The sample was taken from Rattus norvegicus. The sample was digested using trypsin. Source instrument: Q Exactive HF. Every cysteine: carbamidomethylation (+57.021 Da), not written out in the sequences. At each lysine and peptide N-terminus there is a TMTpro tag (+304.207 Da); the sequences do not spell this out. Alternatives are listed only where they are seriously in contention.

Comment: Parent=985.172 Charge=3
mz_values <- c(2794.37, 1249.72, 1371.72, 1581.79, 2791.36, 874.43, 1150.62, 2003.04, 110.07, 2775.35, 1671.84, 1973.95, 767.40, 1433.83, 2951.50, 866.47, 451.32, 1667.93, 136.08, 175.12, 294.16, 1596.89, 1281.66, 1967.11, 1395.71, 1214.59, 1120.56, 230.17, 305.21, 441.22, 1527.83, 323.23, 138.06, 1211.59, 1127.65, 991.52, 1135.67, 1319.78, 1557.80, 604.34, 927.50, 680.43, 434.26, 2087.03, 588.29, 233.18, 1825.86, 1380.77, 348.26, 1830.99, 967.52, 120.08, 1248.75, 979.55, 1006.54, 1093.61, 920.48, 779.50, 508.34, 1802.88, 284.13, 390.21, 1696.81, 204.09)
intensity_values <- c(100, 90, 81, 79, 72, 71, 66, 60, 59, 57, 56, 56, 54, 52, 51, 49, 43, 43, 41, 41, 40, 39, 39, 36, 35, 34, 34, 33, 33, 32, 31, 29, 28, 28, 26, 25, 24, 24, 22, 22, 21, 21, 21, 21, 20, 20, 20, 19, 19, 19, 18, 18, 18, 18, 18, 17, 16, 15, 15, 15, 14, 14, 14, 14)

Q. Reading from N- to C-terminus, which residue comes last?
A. That is arginine (R).

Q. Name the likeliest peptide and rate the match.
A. EFKDEDWNMGNIVYTLTNR
Match confidence: confident, 99%
Runners-up: none

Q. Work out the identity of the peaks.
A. 120.08 is immonium F, 136.08 is immonium Y, 175.12 is y1, 305.21 is intact tag, 390.21 is y3, 434.26 is b1, 604.34 is y5, 767.40 is y6, 866.47 is y7, 979.55 is y8, 1093.61 is y9, 1150.62 is y10, 1281.66 is y11, 1395.71 is y12, 1581.79 is y13, 1696.81 is y14, 1825.86 is y15

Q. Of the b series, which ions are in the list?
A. b1.